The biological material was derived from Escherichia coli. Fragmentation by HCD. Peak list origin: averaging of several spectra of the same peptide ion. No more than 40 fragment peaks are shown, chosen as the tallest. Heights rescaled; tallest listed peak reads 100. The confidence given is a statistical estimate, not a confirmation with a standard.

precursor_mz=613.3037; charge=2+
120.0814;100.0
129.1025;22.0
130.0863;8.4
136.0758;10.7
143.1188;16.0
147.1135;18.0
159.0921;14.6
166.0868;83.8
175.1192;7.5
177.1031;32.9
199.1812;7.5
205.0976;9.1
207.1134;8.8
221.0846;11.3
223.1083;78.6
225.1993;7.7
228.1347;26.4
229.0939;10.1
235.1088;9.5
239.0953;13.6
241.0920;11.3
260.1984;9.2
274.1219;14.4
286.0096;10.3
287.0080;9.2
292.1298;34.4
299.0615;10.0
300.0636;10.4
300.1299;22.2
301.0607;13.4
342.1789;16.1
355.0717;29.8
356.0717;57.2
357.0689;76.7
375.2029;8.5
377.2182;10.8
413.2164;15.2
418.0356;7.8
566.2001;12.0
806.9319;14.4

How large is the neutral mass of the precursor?
The expression (m/z − 1.00728) × 2 evaluates to 1224.593 Da.

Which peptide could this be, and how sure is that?
  LNNAWSFGLGF - secure

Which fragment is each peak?
120.0814 imm. F, 159.0921 imm. W, 166.0868 y1, 205.0976 y2-H2O, 223.1083 y2, 228.1347 b2, 274.1219 int(SFG-H2O), 292.1298 int(SFG), 300.1299 int(NNA), 342.1789 b3, 375.2029 y4-H2O, 413.2164 b4